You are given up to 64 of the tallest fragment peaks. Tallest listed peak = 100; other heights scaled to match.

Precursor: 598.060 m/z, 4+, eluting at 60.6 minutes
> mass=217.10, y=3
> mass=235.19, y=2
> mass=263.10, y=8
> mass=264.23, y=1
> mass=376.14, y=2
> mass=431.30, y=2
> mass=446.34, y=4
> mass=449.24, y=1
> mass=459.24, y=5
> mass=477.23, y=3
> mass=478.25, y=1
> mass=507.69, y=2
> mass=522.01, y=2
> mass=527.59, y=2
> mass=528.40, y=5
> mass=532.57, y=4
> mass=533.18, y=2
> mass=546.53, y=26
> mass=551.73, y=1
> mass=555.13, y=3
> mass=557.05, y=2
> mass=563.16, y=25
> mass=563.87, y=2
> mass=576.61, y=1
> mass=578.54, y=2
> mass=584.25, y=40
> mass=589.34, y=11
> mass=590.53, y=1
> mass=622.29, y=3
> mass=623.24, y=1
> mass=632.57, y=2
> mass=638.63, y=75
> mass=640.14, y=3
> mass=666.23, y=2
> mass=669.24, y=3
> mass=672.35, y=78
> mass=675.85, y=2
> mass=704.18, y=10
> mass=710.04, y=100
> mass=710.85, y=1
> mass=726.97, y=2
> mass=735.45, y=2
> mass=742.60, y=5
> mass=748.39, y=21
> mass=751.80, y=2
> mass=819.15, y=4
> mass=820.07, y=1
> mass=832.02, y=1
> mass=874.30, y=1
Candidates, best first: {"FDLTYIGQDGEHHRPVVIHR": "99%"}
Elemental formula: C107H161N33O30
Intensity explained: 80%
Bond coverage: 6 of 19
Source protein: Threonine--tRNA ligase (thrS, A6QHL6)
Location: 499-518
Species: Staphylococcus aureus
Observed mass: 2388.211 Da
Fragment assignments:
> mass=217.10, y=3, ann=?
> mass=235.19, y=2, ann=?
> mass=263.10, y=8, ann=b2
> mass=264.23, y=1, ann=?
> mass=376.14, y=2, ann=b3
> mass=431.30, y=2, ann=?
> mass=446.34, y=4, ann=y11 3+
> mass=449.24, y=1, ann=?
> mass=459.24, y=5, ann=b4-H2O
> mass=477.23, y=3, ann=b4
> mass=478.25, y=1, ann=b4 13C
> mass=507.69, y=2, ann=?
> mass=522.01, y=2, ann=?
> mass=527.59, y=2, ann=?
> mass=528.40, y=5, ann=?
> mass=532.57, y=4, ann=?
> mass=533.18, y=2, ann=?
> mass=546.53, y=26, ann=y14 3+
> mass=551.73, y=1, ann=?
> mass=555.13, y=3, ann=?
> mass=557.05, y=2, ann=?
> mass=563.16, y=25, ann=?
> mass=563.87, y=2, ann=?
> mass=576.61, y=1, ann=?
> mass=578.54, y=2, ann=?
> mass=584.25, y=40, ann=y15 3+
> mass=589.34, y=11, ann=?
> mass=590.53, y=1, ann=?
> mass=622.29, y=3, ann=b5-H2O
> mass=623.24, y=1, ann=b5-H2O 13C
> mass=632.57, y=2, ann=?
> mass=638.63, y=75, ann=y16 3+
> mass=640.14, y=3, ann=?
> mass=666.23, y=2, ann=?
> mass=669.24, y=3, ann=?
> mass=672.35, y=78, ann=y17 3+
> mass=675.85, y=2, ann=?
> mass=704.18, y=10, ann=y18-NH3 3+ or y18-H2O 3+
> mass=710.04, y=100, ann=y18 3+
> mass=710.85, y=1, ann=?
> mass=726.97, y=2, ann=?
> mass=735.45, y=2, ann=b6-H2O
> mass=742.60, y=5, ann=?
> mass=748.39, y=21, ann=b13-H2O 2+ or y19 3+
> mass=751.80, y=2, ann=?
> mass=819.15, y=4, ann=y14 2+
> mass=820.07, y=1, ann=?
> mass=832.02, y=1, ann=?
> mass=874.30, y=1, ann=?

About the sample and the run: Material from Staphylococcus aureus subsp. aureus str. Newman was analysed. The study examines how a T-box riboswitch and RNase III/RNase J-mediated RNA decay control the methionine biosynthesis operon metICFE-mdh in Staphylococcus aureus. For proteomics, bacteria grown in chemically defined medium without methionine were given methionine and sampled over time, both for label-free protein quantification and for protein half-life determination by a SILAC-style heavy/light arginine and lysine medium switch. Sample details: strain: Newman; material: cells; medium: chemically defined medium without methionine; treatment: methionine addition after methionine deprivation; dose: 10 mM methionine; time: 240 min after methionine addition; method: Orbitrap Elite, label-free. Enzymatic digestion was performed using trypsin. Fragmentation method: CID. Fragment m/z values are accurate only to about 0.5.